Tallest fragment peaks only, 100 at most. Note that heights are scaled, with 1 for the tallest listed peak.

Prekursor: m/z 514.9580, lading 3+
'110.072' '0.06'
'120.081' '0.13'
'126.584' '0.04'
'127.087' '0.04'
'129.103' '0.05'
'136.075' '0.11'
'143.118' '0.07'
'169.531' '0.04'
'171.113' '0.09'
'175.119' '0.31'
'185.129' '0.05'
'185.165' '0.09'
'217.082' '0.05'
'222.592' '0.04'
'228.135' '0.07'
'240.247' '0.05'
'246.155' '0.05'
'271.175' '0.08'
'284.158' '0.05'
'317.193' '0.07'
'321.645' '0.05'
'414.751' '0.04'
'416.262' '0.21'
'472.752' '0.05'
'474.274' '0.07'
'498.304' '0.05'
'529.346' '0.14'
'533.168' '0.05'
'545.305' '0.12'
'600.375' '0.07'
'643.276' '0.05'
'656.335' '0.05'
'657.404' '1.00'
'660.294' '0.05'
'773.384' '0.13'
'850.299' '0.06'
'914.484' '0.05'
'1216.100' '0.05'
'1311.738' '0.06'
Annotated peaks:
y1: 175.119
y2: 246.155
y3: 317.193
y4: 416.262
y5: 529.346
y7: 657.404
b8: 660.294
b9: 773.384
y14-H2O: 1311.738
a2: 129.103
IG-CO internal: 143.118
IG internal: 171.113
AL internal: 185.129
NL internal: 228.135
Possible sequences:
1. VGGSSGTNLIGALVAAR (99%)
Chemical formula: C65H115N21O22
Theoretical neutral mass: 1541.8526 Da
Intensity explained: 60%
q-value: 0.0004
Order not shown by the fragments: V1-N8, G11-A12

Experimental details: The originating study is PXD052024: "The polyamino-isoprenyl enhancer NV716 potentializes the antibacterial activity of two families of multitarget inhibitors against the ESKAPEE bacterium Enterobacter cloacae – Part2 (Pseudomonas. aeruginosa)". The sample analysed here came from Pseudomonas aeruginosa BWHPSA046. Sample conditions: strain: PAO1; material: total cell lysate; extract: streptavidin enrichment of desthiobiotin-clicked proteins. Digested with trypsin. The instrument was Q Exactive Plus. Fragment peaks have been charge-reduced to 1+ wherever their charge could be determined.